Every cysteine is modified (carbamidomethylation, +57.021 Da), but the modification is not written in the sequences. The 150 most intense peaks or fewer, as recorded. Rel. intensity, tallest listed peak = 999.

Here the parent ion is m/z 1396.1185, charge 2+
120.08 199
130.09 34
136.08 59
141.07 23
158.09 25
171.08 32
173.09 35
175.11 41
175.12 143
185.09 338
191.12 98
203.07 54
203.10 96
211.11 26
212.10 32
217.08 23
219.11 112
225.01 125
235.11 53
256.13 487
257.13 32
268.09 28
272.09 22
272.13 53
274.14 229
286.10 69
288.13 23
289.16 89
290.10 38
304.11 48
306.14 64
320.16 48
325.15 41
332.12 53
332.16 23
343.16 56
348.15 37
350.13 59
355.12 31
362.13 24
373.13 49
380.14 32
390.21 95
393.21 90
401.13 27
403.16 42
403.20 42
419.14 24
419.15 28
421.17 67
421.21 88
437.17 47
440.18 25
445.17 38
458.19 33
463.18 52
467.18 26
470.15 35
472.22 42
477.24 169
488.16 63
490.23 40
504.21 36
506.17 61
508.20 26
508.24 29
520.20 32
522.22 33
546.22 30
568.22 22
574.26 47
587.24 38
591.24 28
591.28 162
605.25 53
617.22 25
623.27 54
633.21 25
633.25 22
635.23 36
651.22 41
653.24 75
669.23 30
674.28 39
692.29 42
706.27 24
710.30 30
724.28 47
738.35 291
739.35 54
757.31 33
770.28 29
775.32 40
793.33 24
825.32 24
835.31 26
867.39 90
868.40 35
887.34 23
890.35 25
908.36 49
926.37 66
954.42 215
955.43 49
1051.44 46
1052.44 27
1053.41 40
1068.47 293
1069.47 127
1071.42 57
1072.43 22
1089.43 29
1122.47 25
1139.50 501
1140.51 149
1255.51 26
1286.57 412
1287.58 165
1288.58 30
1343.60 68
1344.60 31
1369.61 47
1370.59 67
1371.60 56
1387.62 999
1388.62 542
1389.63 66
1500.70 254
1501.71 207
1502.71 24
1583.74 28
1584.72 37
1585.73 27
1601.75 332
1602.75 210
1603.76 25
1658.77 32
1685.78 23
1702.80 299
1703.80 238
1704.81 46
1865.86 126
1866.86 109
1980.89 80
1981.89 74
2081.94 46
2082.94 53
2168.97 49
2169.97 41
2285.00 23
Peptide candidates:
1) TTAFSDSTDYTTITFANSEFNSTNR: 99%
Modified residues: none | Calculated mass: 2790.2257 Da | Intensity explained: 84% | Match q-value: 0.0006
Peak labels: 1387.62 (y12) | 1388.62 (y12 iso1) | 1139.50 (y10) | 256.13 (b3-H2O) | 1286.57 (y11) | 185.09 (b2-H2O) | 1601.75 (y14) | 1702.80 (y15) | 1068.47 (y9) | 738.35 (y6) | 1500.70 (y13) | 1703.80 (y15 iso1) | 274.14 (b3) | 954.42 (y8) | 1602.75 (y14 iso1) | 1501.71 (y13 iso1) | 120.08 (immonium F) | 477.24 (y4) | 1287.58 (y11 iso1) | 591.28 (y5) | 1140.51 (y10 iso1) | 175.12 (y1) | 1069.47 (y9 iso1) | 1865.86 (y16) | 219.11 (int. AF) | 1866.86 (y16 iso1) | 191.12 (int. AF-CO) | 203.10 (b2) | 390.21 (y3) | 393.21 (a4) | 867.39 (y7) | 289.16 (y2) | 421.21 (b4) | 1980.89 (y17) | 1981.89 (y17 iso1) | 286.10 (int. DST-H2O) | 1370.59 (y12-NH3) | 421.17 (int. AFSD) | 1389.63 (y12 iso2) | 926.37 (b9) | 306.14 (int. AFS) | 350.13 (int. FSD) | 136.08 (immonium Y) | 1071.42 (b10-H2O) | 1371.60 (y12-NH3 iso1) | 739.35 (y6 iso1) | 203.07 (int. SD) | 623.27 (b6) | 235.11 (int. FS) | 605.25 (b6-H2O) | 332.12 (int. FSD-H2O) | 272.13 (y2-NH3) | 2082.94 (y18 iso1) | 908.36 (b9-H2O) | 2168.97 (y19) | 955.43 (y8 iso1) | 320.16 (int. TAF) | 304.11 (int. DST) | 1369.61 (y12-H2O) | 574.26 (y5-NH3) | 437.17 (int. FSDS) | 1051.44 (y9-NH3) | 1704.81 (y15 iso2) | 2081.94 (y18) | 403.20 (b4-H2O) | 692.29 (b7-H2O) | 2169.97 (y19 iso1) | 175.11 (a2) | 490.23 (b5-H2O) | 290.10 (int. SDS) | 1584.72 (y14-NH3) | 868.40 (y7 iso1) | 173.09 (int. TA) | 257.13 (b3-H2O iso1) | 380.14 (int. TDY) | 1288.58 (y11 iso2) | 710.30 (b7) | 1089.43 (b10) | 508.24 (b5) | 1583.74 (y14-H2O) | 1052.44 (y9-NH3 iso1) | 1585.73 (y14-NH3 iso1) | 467.18 (int. STDY) | 1122.47 (y10-NH3) | 1603.76 (y14 iso2) | 158.09 (y1-NH3) | 793.33 (b8-H2O) | 362.13 (int. TDY-H2O) | 1502.71 (y13 iso2) | 419.14 (int. DSTD) | 288.13 (int. AFS-H2O) | 217.08 (int. TD) | 272.09 (int. SDS-H2O) | 1072.43 (b10-H2O iso1)

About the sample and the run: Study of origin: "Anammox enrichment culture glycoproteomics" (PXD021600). Species in the dataset: Candidatus Kuenenia stuttgartensis and Candidatus Brocadia sapporoensis. Recorded for this sample: material: enrichment culture biomass. Peptides were produced with trypsin as the protease. The fragmentation method was HCD, and the measurements were made on Q Exactive.